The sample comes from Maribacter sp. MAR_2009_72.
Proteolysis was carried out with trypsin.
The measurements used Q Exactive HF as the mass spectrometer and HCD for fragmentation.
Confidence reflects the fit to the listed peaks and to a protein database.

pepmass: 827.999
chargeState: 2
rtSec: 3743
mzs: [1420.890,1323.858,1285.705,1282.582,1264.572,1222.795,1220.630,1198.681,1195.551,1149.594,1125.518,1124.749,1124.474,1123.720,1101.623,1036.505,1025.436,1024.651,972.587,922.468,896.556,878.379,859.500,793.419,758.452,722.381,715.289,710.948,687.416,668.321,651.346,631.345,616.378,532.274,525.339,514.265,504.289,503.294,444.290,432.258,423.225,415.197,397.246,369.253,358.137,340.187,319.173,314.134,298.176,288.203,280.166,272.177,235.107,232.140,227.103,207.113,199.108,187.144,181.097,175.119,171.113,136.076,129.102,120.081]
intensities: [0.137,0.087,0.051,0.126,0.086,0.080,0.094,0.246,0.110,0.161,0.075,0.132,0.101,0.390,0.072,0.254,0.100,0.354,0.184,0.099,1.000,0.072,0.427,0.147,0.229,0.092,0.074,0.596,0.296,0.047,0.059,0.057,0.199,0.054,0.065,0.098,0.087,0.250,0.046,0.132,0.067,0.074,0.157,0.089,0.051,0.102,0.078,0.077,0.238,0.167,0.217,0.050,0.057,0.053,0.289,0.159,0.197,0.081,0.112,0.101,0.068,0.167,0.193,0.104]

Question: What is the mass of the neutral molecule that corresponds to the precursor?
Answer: First m/z − 1.00728, then × 2: 1653.983 Da.

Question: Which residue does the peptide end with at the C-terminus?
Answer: That is arginine (R).

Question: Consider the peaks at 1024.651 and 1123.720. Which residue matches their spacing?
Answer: For a gap of 99.069, the match is valine (V), with residue mass 99.068.

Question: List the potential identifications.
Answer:
- AYPTVVKPILEVIGR | 0.99

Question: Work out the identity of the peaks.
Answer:
136.076,Imm-Y
175.119,y1
207.113,a2
232.140,y2
235.107,b2
280.166,internal-PTV-H2O
298.176,internal-PTV
397.246,internal-PTVV
415.197,b4-H2O
444.290,y4
514.265,b5-H2O
525.339,internal-PTVVK
532.274,b5
631.345,b6
710.948,y13^2+
896.556,y8
1024.651,y9
1123.720,y10
1222.795,y11
1420.890,y13
Further peaks fit a co-eluting peptide: ADGNPNTHAFVASPEITAAIAISGR [z=3] - y3 319.173, b4 358.137, y4 432.258, y5 503.294, y6 616.378, y7 687.416, y8 758.452, y9 859.500, b9 878.379, y10 972.587, y11 1101.623, b12 1195.551, y12 1198.681, b13 1282.582, y13 1285.705